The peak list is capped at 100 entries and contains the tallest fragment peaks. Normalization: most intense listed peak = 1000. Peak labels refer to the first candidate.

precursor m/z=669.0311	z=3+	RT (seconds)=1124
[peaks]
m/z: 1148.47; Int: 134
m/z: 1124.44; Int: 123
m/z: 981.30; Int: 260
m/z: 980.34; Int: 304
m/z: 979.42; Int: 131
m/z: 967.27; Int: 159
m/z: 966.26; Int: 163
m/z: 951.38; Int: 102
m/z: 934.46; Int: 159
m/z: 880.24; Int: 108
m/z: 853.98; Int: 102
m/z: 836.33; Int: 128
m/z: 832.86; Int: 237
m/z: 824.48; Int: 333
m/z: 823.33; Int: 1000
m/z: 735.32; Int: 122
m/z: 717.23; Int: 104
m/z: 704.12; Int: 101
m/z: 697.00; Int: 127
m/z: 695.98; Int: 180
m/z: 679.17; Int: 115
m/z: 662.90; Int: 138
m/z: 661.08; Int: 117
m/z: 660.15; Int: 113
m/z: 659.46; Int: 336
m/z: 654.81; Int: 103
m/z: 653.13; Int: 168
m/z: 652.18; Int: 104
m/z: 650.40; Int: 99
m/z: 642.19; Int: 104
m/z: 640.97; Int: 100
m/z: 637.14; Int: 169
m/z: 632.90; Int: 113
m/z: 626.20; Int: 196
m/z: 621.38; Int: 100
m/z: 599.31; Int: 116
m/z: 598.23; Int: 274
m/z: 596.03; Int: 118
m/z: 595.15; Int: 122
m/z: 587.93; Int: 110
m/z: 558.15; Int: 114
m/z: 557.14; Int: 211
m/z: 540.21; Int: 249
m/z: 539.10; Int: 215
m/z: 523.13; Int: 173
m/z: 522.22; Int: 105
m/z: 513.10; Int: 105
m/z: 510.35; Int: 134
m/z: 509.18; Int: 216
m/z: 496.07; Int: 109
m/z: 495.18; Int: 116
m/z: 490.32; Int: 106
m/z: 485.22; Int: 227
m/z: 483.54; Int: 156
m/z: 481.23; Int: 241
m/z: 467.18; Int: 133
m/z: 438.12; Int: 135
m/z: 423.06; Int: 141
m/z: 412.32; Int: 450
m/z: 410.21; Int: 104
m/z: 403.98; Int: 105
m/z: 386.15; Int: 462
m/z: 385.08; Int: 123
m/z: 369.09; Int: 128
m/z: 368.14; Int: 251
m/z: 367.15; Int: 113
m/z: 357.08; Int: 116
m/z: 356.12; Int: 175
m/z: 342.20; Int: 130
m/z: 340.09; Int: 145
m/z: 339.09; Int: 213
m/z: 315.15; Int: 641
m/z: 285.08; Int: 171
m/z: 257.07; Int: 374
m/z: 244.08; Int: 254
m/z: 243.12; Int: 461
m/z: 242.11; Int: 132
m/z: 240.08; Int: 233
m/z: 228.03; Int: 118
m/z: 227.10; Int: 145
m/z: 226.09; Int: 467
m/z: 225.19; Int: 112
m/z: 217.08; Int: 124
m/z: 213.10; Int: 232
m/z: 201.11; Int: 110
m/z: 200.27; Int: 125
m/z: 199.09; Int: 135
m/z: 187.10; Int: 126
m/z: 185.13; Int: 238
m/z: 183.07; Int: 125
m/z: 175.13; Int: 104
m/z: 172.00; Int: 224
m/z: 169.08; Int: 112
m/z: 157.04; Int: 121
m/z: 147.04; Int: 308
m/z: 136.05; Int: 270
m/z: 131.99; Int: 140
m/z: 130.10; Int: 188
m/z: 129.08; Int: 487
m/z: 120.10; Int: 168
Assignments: 147.04 (y1 +K), 315.15 (y3 +PA), 386.15 (y4 +A), 485.22 (y5 +V), 598.23 (y6 +I), 823.33 (y8 +PQ), 412.32 (y8 2+), 172.00 (b2 +GN), 557.14 (b6), 129.08 (y1-H2O), 368.14 (y4-H2O), 243.12 (b3 or y5 2+), 540.21 (y10 2+ or b6-NH3), 599.31 (y6 isotope), 824.48 (y8 isotope)
What it could be:
1. GNASQVIQQQQPQIVAPAK [very high]
Modified residues: none
Molecular formula: C86H145N27O28
Calculated mass: 2004.0752 Da
Error: -1.9 ppm
Share of listed intensity explained: 30%
Residues the ladder does not order: G1-N2, A3-V6, I7-Q11, P12-Q13, P17-A18

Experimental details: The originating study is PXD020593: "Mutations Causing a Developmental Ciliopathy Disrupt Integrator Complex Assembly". Species in the dataset: Drosophila melanogaster and Homo sapiens. The sample: strain: S2. For digestion, trypsin was used. Mass spectrometer used: Orbitrap Fusion. Fragments were measured at unit resolution, so match them within 0.5 m/z.